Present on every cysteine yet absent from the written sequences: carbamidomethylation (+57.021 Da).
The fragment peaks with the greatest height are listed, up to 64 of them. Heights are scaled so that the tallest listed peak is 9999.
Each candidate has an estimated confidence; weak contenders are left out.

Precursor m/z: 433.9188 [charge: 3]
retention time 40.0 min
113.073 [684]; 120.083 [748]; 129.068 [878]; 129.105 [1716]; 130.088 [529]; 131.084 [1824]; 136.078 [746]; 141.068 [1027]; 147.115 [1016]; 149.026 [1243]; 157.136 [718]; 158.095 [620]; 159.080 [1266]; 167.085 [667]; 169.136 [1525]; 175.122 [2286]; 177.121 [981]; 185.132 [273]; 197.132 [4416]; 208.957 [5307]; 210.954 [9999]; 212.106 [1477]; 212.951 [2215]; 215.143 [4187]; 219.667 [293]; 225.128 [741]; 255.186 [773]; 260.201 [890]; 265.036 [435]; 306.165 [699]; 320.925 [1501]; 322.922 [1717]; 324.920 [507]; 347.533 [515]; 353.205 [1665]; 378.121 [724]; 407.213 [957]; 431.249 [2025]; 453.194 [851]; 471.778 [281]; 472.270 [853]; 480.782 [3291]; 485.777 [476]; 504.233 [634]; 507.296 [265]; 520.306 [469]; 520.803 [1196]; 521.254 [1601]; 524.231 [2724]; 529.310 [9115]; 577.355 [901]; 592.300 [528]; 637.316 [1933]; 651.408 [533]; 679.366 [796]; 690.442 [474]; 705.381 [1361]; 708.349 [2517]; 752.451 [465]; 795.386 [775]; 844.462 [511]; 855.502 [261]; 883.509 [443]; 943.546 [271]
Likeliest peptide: ELPVRLANIM(+15.99)K
Estimated confidence: 0.99
Share of listed intensity explained: 31%
Cleavages seen: 6 of 10
Measured neutral mass: 1298.735 Da
What each peak is: 529.310 = y9++ | 215.143 = a2 | 480.782 = y8++ | 431.249 = y7++ | 353.205 = y6++ | 705.381 = y6 | 520.803 = y9-NH3++ | 147.115 = y1 | 577.355 = b5-H2O | 472.270 = y8-NH3++ | 225.128 = b2-H2O | 130.088 = y1-NH3 | 592.300 = y5 | 844.462 = y7-NH3 | 690.442 = b6-H2O | 943.546 = y8-NH3

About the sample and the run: Source organism: Homo sapiens. The spectra were recorded with HCD fragmentation.